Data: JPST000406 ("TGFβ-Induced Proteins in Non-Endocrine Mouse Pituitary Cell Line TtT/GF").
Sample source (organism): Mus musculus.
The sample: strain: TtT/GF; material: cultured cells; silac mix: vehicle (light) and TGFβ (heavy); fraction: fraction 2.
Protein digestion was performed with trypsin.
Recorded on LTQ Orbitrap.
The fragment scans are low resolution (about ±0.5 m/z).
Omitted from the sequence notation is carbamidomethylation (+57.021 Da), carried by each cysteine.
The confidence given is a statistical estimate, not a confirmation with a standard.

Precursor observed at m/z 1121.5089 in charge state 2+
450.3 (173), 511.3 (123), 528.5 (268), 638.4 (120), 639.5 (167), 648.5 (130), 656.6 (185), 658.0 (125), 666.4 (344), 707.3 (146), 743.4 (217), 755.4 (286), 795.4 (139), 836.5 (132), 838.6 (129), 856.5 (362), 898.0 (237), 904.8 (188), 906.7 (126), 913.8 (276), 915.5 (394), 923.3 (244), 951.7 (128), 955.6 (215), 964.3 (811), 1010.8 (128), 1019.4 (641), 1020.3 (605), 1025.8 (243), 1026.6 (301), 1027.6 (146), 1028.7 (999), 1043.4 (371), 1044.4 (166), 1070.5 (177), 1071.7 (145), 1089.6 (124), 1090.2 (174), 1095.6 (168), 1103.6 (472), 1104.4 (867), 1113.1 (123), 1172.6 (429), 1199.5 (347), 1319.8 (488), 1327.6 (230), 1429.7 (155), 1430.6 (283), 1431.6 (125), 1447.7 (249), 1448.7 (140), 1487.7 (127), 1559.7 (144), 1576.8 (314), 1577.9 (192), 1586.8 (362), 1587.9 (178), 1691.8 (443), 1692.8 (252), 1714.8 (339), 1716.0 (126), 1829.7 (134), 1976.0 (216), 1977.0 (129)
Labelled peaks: [(528.5, "y4"), (755.4, "y6"), (915.5, "y7"), (1043.4, "y8"), (1172.6, "y9"), (1319.8, "y10"), (1447.7, "y11"), (1576.8, "y12"), (1691.8, "y13"), (913.8, "y14++"), (964.3, "y15++"), (1028.7, "y16++"), (666.4, "b6"), (795.4, "b7"), (923.3, "b8"), (1070.5, "b9"), (1199.5, "b10"), (1327.6, "b11"), (1487.7, "b12"), (1586.8, "b13"), (1714.8, "b14"), (1976.0, "b16"), (511.3, "y4-NH3"), (639.5, "y5-NH3"), (1026.6, "y8-NH3"), (1429.7, "y11-H2O"), (1559.7, "y12-NH3"), (648.5, "b6-H2O"), (638.4, "a6 or y5-H2O"), (1027.6, "y8-NH3 isotope"), (1044.4, "y8 isotope"), (1448.7, "y11 isotope"), (1577.9, "y12 isotope"), (1587.9, "b13 isotope"), (1692.8, "y13 isotope"), (1716.0, "b14 isotope"), (1977.0, "b16 isotope")]
Top hit: ADETK[Label:13C(6)]DEQFEQCVQNFNK[Label:13C(6)] (confidence 0.99)
Chemical formula: C81[13C]12H140N26O36S
Mass error: -0.6 ppm
Bonds covered: 14 of 17
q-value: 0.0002
Protein's organism: Mus musculus
Measured neutral mass: 2241.003 Da
Order not shown by the fragments: A1-D2, N15-F16, N17-K18